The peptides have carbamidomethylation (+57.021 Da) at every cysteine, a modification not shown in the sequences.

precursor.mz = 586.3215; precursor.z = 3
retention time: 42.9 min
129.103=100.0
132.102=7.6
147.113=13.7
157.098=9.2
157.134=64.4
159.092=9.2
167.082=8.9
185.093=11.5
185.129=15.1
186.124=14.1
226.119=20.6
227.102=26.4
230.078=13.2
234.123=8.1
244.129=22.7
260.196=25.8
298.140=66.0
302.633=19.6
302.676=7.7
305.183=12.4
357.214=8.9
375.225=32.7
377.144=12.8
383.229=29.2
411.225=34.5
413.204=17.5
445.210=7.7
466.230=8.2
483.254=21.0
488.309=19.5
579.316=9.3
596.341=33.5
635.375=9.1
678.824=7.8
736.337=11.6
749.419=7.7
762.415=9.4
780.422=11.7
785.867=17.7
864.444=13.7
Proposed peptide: GKPEAIPSLDNFIDKL, 99%
PTMs: none
Monoisotopic mass: 1755.9407 Da
Share of listed intensity explained: 45%
Backbone bonds with an ion: 11 of 15
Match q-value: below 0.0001
Protein: Elongation factor 2 (EmuJ_000865300, A0A068Y960)
Order taken from the database: G1-K2, P3-A5, P7-S8
Identified fragments:
  132.102 y1
  260.196 y2
  375.225 y3
  488.309 y4
  635.375 y5
  749.419 y6
  864.444 y7
  186.124 b2
  483.254 b5
  596.341 b6
  780.422 b8
  357.214 y3-H2O
  466.230 b5-NH3
  579.316 b6-NH3
  762.415 b8-H2O
  298.140 int PEA
  377.144 int DNF
  411.225 int PEAI
  413.204 int PSLD

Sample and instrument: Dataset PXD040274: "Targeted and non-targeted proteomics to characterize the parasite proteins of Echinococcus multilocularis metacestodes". The sample derives from Echinococcus multilocularis. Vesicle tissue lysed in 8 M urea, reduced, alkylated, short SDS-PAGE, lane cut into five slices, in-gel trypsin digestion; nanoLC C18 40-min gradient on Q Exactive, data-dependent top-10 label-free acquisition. Sample details: material: metacestode vesicle tissue; method: nanoLC C18, Q Exactive, data-dependent label-free. Enzyme used for proteolysis: trypsin. MS/MS fragmentation: HCD.